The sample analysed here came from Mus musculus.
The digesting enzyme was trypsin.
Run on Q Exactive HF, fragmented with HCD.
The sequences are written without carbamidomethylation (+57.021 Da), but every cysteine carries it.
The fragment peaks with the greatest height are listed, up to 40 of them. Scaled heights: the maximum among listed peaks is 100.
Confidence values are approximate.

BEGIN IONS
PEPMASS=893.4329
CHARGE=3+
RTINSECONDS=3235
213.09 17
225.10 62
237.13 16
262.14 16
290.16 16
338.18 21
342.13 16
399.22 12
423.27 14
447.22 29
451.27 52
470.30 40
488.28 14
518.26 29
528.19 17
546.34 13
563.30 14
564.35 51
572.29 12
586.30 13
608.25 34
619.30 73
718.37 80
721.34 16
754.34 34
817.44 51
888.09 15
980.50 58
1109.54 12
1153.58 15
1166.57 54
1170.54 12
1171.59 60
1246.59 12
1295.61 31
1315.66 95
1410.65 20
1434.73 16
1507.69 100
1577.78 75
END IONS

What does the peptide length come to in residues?
A total of 24 residues.

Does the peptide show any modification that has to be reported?
None to report.

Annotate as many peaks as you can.
213.09	internal PD
225.10	b2
262.14	y2
338.18	b3
342.13	internal PDE
423.27	a4
447.22	y4
451.27	b4
470.30	internal IIKD
518.26	y5
528.19	internal PDEGE
546.34	b5-H2O
564.35	b5
586.30	b10 2+
619.30	y6
718.37	y7
754.34	y14 2+
817.44	y8
980.50	y9
1109.54	y10
1153.58	b10-H2O
1166.57	y11
1171.59	b10
1295.61	y12
1410.65	y13
1507.69	y14

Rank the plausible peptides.
HSLIIKDCGFPDEGEYVVTAGQDK - 99%

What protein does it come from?
Titin (Ttn, A2ASS6), residues 14577 to 14600.

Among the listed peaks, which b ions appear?
b2, b3, b4, b5 and b10.